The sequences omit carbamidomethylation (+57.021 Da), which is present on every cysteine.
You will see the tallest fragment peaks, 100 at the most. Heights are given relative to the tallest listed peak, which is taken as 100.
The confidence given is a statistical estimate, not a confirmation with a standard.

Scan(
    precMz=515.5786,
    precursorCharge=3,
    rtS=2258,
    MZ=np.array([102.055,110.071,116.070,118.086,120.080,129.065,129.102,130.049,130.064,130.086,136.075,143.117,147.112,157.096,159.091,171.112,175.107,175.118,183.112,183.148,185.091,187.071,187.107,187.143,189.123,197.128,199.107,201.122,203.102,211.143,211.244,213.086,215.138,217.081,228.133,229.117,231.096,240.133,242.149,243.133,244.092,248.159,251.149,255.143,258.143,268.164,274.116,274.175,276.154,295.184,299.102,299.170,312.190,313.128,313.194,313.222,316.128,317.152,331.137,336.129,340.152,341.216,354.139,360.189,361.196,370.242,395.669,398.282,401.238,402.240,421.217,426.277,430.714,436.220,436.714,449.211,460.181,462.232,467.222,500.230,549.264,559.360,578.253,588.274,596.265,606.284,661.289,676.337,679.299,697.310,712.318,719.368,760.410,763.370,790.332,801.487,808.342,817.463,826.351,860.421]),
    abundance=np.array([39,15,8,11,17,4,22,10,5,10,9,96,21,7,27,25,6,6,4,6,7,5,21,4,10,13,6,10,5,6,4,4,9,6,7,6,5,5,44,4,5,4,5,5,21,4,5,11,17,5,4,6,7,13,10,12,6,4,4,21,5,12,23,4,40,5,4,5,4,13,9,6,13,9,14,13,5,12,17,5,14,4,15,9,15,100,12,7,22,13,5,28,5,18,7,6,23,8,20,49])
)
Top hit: ESHIETEIGSWEK - 0.99
Modified residues: none
Precursor error: -1.0 ppm
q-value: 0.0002
Protein match: Ribosome-binding protein 1-like (LOC116301044, A0A6P8IH09)
Residues: 829-841
Precursor neutral mass: 1543.714 Da
Ions assigned: [(147.112, "y1+"), (276.154, "y2+"), (462.232, "y3+"), (549.264, "y4+"), (606.284, "y5+"), (719.368, "y6+"), (360.189, "y6++"), (217.081, "b2+"), (354.139, "b3+"), (467.222, "b4+"), (596.265, "b5+"), (697.310, "b6+"), (826.351, "b7+"), (129.102, "y1-H2O+"), (130.086, "y1-NH3+"), (258.143, "y2-H2O+"), (588.274, "y5-H2O+"), (336.129, "b3-H2O+"), (449.211, "b4-H2O+"), (578.253, "b5-H2O+"), (679.299, "b6-H2O+"), (340.152, "b6-H2O++"), (808.342, "b7-H2O+"), (102.055, "a1+"), (313.128, "int. GSW-H2O"), (331.137, "int. GSW"), (460.181, "int. GSWE"), (110.071, "imm H"), (159.091, "imm W")]

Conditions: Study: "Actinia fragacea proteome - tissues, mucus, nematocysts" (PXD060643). Organism of origin: Actinia fragacea. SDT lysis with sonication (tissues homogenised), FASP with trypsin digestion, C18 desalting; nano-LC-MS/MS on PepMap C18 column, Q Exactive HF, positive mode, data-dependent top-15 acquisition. The sample: extract: SDT buffer protein extract, trypsin digest. Digestion enzyme: trypsin. How were the spectra acquired? On Q Exactive HF, using HCD.